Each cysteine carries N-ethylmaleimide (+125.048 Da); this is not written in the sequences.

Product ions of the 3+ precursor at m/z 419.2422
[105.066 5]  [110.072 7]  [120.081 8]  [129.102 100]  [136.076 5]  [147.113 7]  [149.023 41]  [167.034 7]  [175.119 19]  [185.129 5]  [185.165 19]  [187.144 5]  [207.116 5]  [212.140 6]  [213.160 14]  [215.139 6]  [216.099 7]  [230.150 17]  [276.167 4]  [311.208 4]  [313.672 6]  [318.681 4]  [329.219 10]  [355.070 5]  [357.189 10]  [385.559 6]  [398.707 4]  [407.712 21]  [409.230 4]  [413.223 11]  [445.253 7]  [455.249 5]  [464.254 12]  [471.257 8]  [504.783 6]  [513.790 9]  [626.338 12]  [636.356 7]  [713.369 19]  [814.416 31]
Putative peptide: TKVLTSGGVHTR
Confidence: very strong, 99%
Other contenders: nothing close
Modifications: none; Monoisotopic mass: 1254.7044 Da; Intensity explained: 55%; Bonds covered: 9 of 11; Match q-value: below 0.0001; Protein: Enhancer of mRNA-decapping protein 4 homolog (Ge-1, Q9VKK1); Position in protein: 107-118; Species: Drosophila melanogaster; Observed mass: 1254.705 Da
Peak assignments:
[105.066 5](?)  [110.072 7](imm. H)  [120.081 8](?)  [129.102 100](?)  [136.076 5](?)  [147.113 7](?)  [149.023 41](?)  [167.034 7](?)  [175.119 19](y1+)  [185.129 5](?)  [185.165 19](int(VL-CO))  [187.144 5](int(LT-CO))  [207.116 5](y3++)  [212.140 6](b2-H2O+)  [213.160 14](int(VL))  [215.139 6](int(LT))  [216.099 7](?)  [230.150 17](b2+)  [276.167 4](y2+)  [311.208 4](b3-H2O+)  [313.672 6](y6++)  [318.681 4](?)  [329.219 10](b3+)  [355.070 5](?)  [357.189 10](y7++)  [385.559 6](y11+++)  [398.707 4](y8-H2O++)  [407.712 21](y8++)  [409.230 4](?)  [413.223 11](y3+)  [445.253 7](?)  [455.249 5](y9-H2O++)  [464.254 12](y9++)  [471.257 8](?)  [504.783 6](y10-H2O++)  [513.790 9](y10++)  [626.338 12](y6+)  [636.356 7](?)  [713.369 19](y7+)  [814.416 31](y8+)

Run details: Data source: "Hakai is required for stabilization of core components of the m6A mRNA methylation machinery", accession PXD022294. The sample under study is from Drosophila melanogaster. Sample details: strain: S2R+; material: cells; genotype: control knockdown (lacZ dsRNA). Cleaved with trypsin. The peptide ions were fragmented by HCD; the mass spectrometer was Q Exactive Plus.